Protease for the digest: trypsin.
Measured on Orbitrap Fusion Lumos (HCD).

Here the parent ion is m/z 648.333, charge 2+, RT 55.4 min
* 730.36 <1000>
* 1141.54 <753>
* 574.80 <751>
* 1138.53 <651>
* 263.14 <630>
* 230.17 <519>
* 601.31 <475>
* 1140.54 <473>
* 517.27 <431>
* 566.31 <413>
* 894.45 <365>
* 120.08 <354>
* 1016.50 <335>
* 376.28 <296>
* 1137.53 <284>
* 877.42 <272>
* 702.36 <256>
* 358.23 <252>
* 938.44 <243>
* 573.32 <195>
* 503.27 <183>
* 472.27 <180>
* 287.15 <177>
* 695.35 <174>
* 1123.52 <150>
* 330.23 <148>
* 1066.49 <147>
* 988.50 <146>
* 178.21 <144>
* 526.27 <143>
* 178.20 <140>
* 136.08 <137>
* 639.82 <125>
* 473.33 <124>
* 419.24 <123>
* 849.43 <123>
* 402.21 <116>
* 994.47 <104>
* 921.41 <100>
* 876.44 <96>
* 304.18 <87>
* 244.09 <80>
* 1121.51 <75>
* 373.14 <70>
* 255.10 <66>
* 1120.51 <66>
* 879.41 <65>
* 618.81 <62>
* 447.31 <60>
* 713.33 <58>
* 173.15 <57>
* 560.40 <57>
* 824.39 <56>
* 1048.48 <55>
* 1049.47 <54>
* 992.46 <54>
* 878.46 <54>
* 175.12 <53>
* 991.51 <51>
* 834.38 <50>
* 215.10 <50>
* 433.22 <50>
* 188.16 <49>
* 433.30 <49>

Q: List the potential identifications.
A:
1) [TMT6plex]-QNEEFRPF [very strong]

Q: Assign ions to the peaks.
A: imm(F) 120.08, tag ion 230.17, internal-NE 244.09, y2 263.14, internal-FR 304.18, a1 330.23, b1 358.23, internal-NEE 373.14, y3-NH3 402.21, y3 419.24, internal-EFR 433.22, b2 472.27, b6^2 517.27, y4 566.31, a3 573.32, b3 601.31, prec-NH3^2 639.82, y5 695.35, a4 702.36, b4-NH3 713.33, b4 730.36, y6 824.39, a5 849.43, b5 877.42, y7-NH3 921.41, y7 938.44, b6-NH3 1016.50

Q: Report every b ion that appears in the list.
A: b1, b2, b3, b4, b5 and b6.